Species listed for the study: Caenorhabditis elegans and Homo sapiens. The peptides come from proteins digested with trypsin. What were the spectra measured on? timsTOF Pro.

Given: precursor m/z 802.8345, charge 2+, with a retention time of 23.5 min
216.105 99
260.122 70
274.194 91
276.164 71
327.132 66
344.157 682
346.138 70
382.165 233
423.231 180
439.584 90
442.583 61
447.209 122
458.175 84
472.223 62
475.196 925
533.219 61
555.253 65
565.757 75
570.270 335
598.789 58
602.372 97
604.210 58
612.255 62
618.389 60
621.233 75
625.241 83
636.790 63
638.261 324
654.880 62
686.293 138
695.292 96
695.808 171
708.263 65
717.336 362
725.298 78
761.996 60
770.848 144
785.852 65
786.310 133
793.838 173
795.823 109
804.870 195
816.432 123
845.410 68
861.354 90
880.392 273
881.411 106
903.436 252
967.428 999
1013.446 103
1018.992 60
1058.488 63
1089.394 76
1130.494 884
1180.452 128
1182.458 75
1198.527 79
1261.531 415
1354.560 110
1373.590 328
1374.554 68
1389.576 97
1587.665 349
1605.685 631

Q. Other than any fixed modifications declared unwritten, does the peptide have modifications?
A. Yes, it bears oxidation on M9.

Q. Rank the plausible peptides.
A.
1. TNQMYSYFM[+15.9949]FTR | good, 90%

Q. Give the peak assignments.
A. 967.43 -> y(7)+, 475.20 -> b(4)+, 1130.49 -> y(8)+, 344.16 -> b(3)+, 1261.53 -> y(9)+, 717.34 -> y(5)+, 570.27 -> y(4)+, 638.26 -> b(5)+, 880.39 -> y(6)+, 903.44 -> y(7)-CH4SO+, 423.23 -> y(3)+, 793.84 -> prec-H2O++, 770.85 -> prec-CH4SO++, 686.29 -> y(10)-H2O++, 1389.58 -> y(10)+, 695.29 -> y(10)++, 458.18 -> b(4)-NH3+, 725.30 -> b(6)+, 621.23 -> b(5)-NH3+, 1182.46 -> b(9)+, 565.76 -> y(8)++, 276.16 -> y(2)+, 327.13 -> b(3)-NH3+, 708.26 -> b(6)-NH3+

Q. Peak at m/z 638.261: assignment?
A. m/z: 638.261 | Ion: b(5)+ | Description: the first 5 residues (TNQMY), charge 1+